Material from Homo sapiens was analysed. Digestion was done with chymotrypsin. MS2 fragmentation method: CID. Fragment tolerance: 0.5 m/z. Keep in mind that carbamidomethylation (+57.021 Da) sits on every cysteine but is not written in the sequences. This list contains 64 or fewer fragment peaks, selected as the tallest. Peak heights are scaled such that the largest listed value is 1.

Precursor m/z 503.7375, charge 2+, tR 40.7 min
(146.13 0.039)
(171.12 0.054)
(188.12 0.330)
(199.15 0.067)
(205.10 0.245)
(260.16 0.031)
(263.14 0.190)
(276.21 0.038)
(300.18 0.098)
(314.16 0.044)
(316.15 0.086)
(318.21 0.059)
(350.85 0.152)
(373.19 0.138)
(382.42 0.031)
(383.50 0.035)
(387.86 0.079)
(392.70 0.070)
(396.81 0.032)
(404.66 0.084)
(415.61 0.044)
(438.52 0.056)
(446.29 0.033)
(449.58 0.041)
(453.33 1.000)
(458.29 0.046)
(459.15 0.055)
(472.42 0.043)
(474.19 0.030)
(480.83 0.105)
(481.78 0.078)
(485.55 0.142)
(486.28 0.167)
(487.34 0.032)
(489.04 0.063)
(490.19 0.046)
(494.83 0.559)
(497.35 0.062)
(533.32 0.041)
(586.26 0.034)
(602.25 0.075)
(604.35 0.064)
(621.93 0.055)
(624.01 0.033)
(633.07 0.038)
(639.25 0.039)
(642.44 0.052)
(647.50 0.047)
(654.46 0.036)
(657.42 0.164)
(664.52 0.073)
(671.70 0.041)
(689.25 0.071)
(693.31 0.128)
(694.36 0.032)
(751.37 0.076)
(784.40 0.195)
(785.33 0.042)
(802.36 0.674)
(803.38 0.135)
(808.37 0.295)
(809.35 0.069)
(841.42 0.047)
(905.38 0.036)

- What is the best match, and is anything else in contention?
  TPDCKSLW, 99%

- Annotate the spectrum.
  171.12 [a2], 199.15 [b2], 205.10 [y1], 300.18 [y2-H2O], 314.16 [b3], 318.21 [y2], 404.66 [y6^2], 453.33 [y7^2], 474.19 [b4], 494.83 [parent-H2O^2], 533.32 [y4], 602.25 [b5], 689.25 [b6], 693.31 [y5], 694.36 [y5 isotope], 784.40 [b7-H2O], 802.36 [b7], 803.38 [b7 isotope], 808.37 [y6], 809.35 [y6 isotope], 905.38 [y7]

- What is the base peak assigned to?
  Peak at m/z 453.33, assigned y7^2: the last 7 residues (PDCKSLW), charge 2+.

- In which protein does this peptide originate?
  Kininogen-1 (KNG1, P01042), residues 215 to 222.